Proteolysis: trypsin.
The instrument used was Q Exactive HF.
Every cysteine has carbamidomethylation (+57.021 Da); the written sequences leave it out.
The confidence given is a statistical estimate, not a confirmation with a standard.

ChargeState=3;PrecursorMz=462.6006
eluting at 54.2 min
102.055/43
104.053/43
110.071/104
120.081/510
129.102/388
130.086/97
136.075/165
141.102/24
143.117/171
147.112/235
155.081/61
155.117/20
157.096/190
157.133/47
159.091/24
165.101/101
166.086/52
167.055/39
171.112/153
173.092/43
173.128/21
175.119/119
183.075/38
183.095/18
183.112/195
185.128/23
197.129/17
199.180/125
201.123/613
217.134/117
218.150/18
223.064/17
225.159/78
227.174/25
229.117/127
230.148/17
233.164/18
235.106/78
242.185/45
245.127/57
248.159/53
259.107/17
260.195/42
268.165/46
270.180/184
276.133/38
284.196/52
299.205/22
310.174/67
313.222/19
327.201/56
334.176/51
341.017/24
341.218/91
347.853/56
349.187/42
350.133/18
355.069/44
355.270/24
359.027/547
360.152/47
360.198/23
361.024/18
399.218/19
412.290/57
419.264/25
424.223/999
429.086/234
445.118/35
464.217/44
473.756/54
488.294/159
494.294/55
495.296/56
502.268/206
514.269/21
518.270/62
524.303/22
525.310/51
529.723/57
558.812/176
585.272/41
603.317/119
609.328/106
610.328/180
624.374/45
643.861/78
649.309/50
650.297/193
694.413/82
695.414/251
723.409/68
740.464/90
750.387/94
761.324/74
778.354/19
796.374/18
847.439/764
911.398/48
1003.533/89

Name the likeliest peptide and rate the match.
VGIIGVPFDKGQR, probability 0.99

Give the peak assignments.
immonium F (120.081); a2 (129.102); b2 (157.096); y1 (175.119); a3 (242.185); b3 (270.180); GII internal (284.196); GIIG internal (341.218); PFD internal (360.152); y3 (360.198); y7++ (424.223); y8++ (473.756); y4 (488.294); y9++ (502.268); y10++ (558.812); y5 (603.317); y12++ (643.861); y6 (750.387); y7 (847.439); y9 (1003.533)

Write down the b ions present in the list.
b2 and b3.

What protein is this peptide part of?
Arginase (A0A7M7GBS9), residues 21 to 33.

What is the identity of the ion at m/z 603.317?
The ion at m/z 603.317 is y5, corresponding to the last 5 residues (DKGQR), charge 1+.

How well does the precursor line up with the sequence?
A theoretical m/z of 462.6015 puts the error at -2.0 ppm.